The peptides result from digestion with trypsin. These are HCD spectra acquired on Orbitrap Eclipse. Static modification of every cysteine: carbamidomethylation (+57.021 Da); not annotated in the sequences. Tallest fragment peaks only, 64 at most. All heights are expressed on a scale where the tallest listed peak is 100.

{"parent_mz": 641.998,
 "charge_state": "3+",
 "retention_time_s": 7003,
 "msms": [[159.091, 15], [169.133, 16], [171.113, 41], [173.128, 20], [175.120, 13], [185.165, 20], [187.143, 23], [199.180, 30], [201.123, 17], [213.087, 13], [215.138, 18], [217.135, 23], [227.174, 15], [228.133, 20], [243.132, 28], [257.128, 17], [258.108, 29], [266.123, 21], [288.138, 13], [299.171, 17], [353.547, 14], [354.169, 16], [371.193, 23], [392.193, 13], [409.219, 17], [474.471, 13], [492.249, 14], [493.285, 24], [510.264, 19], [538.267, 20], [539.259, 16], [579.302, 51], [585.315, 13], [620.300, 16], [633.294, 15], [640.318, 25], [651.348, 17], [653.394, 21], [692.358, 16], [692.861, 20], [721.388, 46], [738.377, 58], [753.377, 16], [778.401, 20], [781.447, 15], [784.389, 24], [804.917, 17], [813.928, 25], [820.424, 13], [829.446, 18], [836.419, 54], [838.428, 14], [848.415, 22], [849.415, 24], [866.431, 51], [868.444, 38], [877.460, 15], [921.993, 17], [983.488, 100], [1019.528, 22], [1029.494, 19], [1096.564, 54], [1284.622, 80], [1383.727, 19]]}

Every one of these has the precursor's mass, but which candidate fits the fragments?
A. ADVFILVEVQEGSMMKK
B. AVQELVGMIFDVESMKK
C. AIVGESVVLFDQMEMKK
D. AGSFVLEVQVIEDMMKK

B, which is AVQELVGMIFDVESMKK.

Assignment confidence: firm
Identified fragments: {"y8": 983.488, "y11": 1284.622, "y9": 1096.564, "y7": 836.419, "y6": 721.388, "b2": 171.113, "y15-H2O++": 868.444, "y4": 493.285, "internal-QEL": 371.193, "y12++ isotope": 692.861, "y12": 1383.727, "b3": 299.171, "y14-NH3++": 804.917, "y12++": 692.358, "y15++": 877.460, "y8++": 492.249, "internal-VGM": 288.138}